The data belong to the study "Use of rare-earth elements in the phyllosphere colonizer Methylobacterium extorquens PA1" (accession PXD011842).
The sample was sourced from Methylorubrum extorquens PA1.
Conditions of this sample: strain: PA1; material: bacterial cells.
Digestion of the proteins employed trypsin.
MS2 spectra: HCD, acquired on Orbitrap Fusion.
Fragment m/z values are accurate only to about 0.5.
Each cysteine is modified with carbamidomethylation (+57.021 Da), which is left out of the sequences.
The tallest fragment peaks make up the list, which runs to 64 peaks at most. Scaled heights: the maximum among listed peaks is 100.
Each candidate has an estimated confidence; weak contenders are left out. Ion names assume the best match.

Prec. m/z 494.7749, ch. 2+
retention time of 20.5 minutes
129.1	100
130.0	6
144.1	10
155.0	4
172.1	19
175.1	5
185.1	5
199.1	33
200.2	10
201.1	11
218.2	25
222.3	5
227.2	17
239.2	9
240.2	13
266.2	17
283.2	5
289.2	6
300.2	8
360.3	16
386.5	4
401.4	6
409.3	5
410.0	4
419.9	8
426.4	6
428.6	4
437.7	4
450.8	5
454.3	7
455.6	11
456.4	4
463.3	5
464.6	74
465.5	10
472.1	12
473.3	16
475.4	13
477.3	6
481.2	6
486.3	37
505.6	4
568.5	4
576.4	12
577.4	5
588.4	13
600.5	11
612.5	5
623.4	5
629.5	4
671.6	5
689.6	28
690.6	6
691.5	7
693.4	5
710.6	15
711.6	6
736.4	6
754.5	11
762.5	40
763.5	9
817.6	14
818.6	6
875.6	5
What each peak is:
218.2  y2 +KA
289.2  y3 +A
360.3  y4 +A
475.4  y5 +D
588.4  y6 +L
689.6  y7 +T
817.6  y8 +K
172.1  b1 +[+43.0058]-Q
300.2  b2 +K
401.4  b3 +T
629.5  b5 +LD
671.6  y7-H2O
283.2  b2-NH3
754.5  b7-NH3
144.1  a1
690.6  y7 isotope
818.6  y8 isotope
Possible peptides:
* [+43.0058]-QKTLDAAKA, highly likely
Modifications: carbamylation on the N-terminus; Monoisotopic mass: 987.5349 Da; Mass error: +0.3 ppm; Explained intensity: 24%; Source protein: Large ribosomal subunit protein uL29 (rpmC, A0A1S1P9L8); Location: 63-71; Taxon: Methylorubrum extorquens; Stretches of unproven order: K8-A9